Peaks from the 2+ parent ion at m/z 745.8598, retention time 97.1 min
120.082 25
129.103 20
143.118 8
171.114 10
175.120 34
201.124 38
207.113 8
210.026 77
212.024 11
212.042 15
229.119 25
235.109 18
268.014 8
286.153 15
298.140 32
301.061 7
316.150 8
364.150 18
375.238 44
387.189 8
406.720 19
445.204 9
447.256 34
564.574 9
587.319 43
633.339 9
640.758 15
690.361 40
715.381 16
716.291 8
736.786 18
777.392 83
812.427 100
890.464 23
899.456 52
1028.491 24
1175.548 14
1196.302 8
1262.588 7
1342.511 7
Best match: DLSFESPGAPN[Deamidated]SLR
Confidence: confident, 98%
Modifications: deamidation on N11; Molecular formula: C64H99N17O24; Explained intensity: 55%; Bond coverage: 9 of 13; Precursor neutral mass: 1489.705 Da
Annotated peaks:
- 812.427: y8
- 899.456: y9
- 375.238: y3
- 587.319: y5
- 201.124: a2
- 175.120: y1
- 298.140: b3-H2O
- 120.082: imm(F)
- 229.119: b2
- 1028.491: y10
- 406.720: y8^2+
- 364.150: int(SFE)
- 235.109: int(SF)
- 715.381: y7
- 1175.548: y11
- 445.204: b4-H2O
- 316.150: b3
- 207.113: int(SF-CO)
- 1262.588: y12

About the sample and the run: The digestion used trypsin. The data come from Q Exactive.